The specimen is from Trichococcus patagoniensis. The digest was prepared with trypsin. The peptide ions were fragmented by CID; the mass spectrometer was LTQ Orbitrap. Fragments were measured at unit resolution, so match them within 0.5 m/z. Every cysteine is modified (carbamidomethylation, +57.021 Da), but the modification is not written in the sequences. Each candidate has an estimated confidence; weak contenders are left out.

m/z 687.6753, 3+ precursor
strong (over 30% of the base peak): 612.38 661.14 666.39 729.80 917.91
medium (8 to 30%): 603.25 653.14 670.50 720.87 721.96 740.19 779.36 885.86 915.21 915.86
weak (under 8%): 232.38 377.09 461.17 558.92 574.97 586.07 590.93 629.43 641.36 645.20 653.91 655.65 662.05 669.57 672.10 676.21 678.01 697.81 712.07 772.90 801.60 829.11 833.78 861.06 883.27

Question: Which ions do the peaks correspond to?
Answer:
  603.25 b5
  612.38 y15+++ or y10++
  661.14 y11++ or b11++
  720.87 y12-H2O++
  729.80 y12++
  740.19 y6
  779.36 y13++
  861.06 y14++
  915.21 b15++
  917.91 y15++

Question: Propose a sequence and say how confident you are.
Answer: LLNYVHPTFVHVM[+15.9949]M[+15.9949]DGR
Assignment confidence: 0.99

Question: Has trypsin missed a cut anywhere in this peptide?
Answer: It has none.

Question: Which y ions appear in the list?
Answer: y6, y12, y13, y14 and y15.

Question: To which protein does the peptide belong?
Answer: Iron-regulated ABC transporter ATPase subunit SufC (C8U37_1126, A0A2T5IIU6), residues 207 to 223.